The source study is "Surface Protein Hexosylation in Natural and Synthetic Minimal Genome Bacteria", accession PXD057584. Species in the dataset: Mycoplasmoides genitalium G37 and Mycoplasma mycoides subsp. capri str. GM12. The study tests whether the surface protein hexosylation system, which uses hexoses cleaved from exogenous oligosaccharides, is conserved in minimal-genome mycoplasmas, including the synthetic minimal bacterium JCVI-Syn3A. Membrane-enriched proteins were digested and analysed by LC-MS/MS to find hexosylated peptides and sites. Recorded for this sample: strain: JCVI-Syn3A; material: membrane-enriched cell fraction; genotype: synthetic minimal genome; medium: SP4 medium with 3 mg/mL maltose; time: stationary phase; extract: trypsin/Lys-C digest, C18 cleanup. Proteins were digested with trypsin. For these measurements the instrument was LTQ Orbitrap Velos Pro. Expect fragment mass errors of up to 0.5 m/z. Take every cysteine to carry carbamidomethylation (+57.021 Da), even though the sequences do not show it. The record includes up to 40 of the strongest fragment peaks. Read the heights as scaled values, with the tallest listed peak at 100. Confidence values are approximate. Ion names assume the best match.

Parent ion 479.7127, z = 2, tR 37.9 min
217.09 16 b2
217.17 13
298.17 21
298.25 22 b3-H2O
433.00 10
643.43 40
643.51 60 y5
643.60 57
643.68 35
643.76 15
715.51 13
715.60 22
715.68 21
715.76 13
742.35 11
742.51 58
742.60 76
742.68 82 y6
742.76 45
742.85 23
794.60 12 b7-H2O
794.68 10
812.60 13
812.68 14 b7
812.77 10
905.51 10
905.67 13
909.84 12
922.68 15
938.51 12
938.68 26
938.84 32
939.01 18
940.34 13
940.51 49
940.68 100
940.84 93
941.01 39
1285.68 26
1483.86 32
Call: DTVDM(+15.99)AYK
Estimated confidence: 90%
Not ruled out: none in contention
Modified residues: oxidation on M5 | Precursor mass error: -0.5 ppm | Bond coverage: 3 of 7 | Observed mass: 957.411 Da | Stretches of unproven order: D1-T2, D4-Y7